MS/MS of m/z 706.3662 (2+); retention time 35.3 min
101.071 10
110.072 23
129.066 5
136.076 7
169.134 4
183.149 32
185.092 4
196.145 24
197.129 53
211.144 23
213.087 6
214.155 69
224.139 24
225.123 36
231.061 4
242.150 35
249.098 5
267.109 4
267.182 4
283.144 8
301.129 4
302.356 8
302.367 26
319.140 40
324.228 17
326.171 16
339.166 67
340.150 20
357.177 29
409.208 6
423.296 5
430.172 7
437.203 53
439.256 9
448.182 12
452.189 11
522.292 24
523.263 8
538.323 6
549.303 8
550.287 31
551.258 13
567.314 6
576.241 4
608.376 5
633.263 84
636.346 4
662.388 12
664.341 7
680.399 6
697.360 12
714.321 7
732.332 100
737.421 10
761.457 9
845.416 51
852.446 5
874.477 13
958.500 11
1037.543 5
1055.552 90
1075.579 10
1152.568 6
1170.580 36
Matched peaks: 319.140 (y2 +HY); 448.182 (y3 +E); 576.241 (y4 +Q); 633.263 (y5 +G); 732.332 (y6 +V); 845.416 (y7 +I); 958.500 (y8 +L); 1055.552 (y9 +P); 1170.580 (y10 +D); 242.150 (b2 +QL); 357.177 (b3 +D); 567.314 (b5 +PL); 680.399 (b6 +I); 301.129 (y2-H2O); 430.172 (y3-H2O); 714.321 (y6-H2O); 1037.543 (y9-H2O); 1152.568 (y10-H2O); 224.139 (b2-H2O); 225.123 (b2-NH3); 339.166 (b3-H2O); 340.150 (b3-NH3); 437.203 (b4-NH3); 549.303 (b5-H2O); 550.287 (b5-NH3); 662.388 (b6-H2O); 761.457 (b7-H2O); 1075.579 (b10-H2O); 101.071 (a1); 214.155 (a2); 697.360 (p-H2O(2+)); 183.149 (int PL-CO); 185.092 (int DP-CO); 211.144 (int PL); 213.087 (int DP); 249.098 (int EH-H2O); 267.109 (int EH); 324.228 (int PLI); 326.171 (int LDP); 423.296 (int PLIV); 439.256 (int LDPL); 452.189 (int GQEH); 608.376 (int PLIVGQ); 110.072 (immonium H); 136.076 (immonium Y)
Peptide call: QLDPLIVGQEHY (prob. 0.99)
Chemical formula: C64H98N16O20 | Theoretical neutral mass: 1410.7143 Da | Mass error: +2.5 ppm | Share of listed intensity explained: 82% | Cleavages seen: 9 of 11 | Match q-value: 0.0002 | From protein: ATP synthase subunit beta (atpD, Q5ZRA1) | Taxon: Legionella pneumophila | Precursor neutral mass: 1410.718 Da | Peptide ends: one end was not made by the enzyme | Order taken from the database: Q1-L2, H11-Y12

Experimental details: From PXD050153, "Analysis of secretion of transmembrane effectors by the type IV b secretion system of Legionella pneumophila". The origin of the sample is Legionella pneumophila. enzyme=trypsin. Data were collected with HCD fragmentation on Q Exactive.